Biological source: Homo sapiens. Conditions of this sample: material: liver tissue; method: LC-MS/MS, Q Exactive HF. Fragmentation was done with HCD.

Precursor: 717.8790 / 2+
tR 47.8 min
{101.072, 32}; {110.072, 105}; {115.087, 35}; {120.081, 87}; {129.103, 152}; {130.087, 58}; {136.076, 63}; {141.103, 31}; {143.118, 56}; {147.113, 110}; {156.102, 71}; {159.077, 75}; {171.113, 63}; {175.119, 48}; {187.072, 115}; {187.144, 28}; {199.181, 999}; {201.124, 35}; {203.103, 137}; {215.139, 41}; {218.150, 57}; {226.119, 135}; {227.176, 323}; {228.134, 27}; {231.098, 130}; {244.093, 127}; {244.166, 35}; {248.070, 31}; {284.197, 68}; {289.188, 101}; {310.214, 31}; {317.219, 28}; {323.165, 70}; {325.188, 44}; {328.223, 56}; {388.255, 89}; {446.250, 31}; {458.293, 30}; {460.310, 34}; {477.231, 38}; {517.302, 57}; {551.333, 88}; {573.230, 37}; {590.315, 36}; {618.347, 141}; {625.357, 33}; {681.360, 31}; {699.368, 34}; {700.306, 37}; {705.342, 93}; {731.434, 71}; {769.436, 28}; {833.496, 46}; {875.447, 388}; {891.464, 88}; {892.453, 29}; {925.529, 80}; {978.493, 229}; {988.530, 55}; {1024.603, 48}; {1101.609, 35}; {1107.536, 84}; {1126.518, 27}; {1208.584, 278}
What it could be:
* LITESC(cam)ITEVAAK - confident
Mods: carbamidomethylation on C6; Source protein: Aldehyde oxidase (AOX1, Q06278); Organism: Homo sapiens; Neutral mass: 1433.743 Da; Order taken from the database: none
Peak annotations:
| m/z | ion |
|---|---|
| 129.103 | y1-H2O |
| 130.087 | y1-NH3 |
| 143.118 | int VA-CO |
| 147.113 | y1 |
| 171.113 | int VA |
| 187.144 | int IT-CO |
| 199.181 | a2 |
| 201.124 | y2-NH3 |
| 203.103 | int TE-CO |
| 215.139 | int IT |
| 218.150 | y2 |
| 227.176 | b2 |
| 231.098 | int TE |
| 248.070 | int SC(cam) |
| 289.188 | y3 |
| 310.214 | b3-H2O |
| 328.223 | b3 |
| 388.255 | y4 |
| 517.302 | y5 |
| 618.347 | y6 |
| 731.434 | y7 |
| 891.464 | y8 |
| 978.493 | y9 |
| 1107.536 | y10 |
| 1208.584 | y11 |